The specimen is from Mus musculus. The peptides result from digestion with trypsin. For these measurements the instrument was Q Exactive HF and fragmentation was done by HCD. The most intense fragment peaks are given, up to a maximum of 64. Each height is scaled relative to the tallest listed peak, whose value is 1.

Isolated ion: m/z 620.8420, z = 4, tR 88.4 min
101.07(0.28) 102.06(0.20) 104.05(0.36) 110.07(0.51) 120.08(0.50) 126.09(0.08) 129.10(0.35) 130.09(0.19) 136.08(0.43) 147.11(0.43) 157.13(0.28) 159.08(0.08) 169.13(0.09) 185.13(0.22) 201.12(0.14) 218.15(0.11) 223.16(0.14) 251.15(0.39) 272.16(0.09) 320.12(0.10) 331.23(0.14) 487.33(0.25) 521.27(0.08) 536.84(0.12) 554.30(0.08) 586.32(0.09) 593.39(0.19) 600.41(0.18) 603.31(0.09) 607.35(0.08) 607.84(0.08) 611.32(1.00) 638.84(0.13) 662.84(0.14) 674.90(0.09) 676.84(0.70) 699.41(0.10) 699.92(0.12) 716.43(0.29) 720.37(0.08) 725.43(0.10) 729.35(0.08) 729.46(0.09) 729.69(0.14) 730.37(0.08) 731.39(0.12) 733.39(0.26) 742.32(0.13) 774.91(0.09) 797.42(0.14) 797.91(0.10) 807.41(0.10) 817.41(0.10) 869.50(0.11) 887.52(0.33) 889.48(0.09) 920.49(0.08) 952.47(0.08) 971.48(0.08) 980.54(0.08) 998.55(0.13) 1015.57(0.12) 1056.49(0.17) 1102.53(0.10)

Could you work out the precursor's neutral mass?
2479.339 Da. Working: subtract the proton mass 1.00728 from the m/z, then multiply by 4.

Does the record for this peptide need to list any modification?
No reportable modification.

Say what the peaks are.
611.32 b11^2; 676.84 b12^2; 110.07 imm. H; 147.11 y1; 251.15 b2; 104.05 imm. M; 129.10 y1-H2O; 887.52 y9; 157.13 int(LA-CO); 101.07 imm. Q; 733.39 b13^2; 487.33 y5; 185.13 int(LA); 102.06 imm. E; 130.09 y1-NH3; 600.41 y6; 223.16 a2; 201.12 y2-NH3; 797.42 b14^2; 331.23 y3; 998.55 y10-NH3; 1015.57 y10; 869.50 y9-H2O; 218.15 y2; 817.41 b15-NH3^2; 729.46 y7; 554.30 b10^2; 159.08 int(GT)

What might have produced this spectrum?
HLSSGDLLRQNMLQGTEIGVLAK - almost certain

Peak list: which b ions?
b2, b10, b11, b12, b13 and b14.

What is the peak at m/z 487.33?
You are looking at y5 at m/z 487.33, which corresponds to the last 5 residues (GVLAK), charge 1+.

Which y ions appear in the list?
y1, y2, y3, y5, y6, y7, y9 and y10.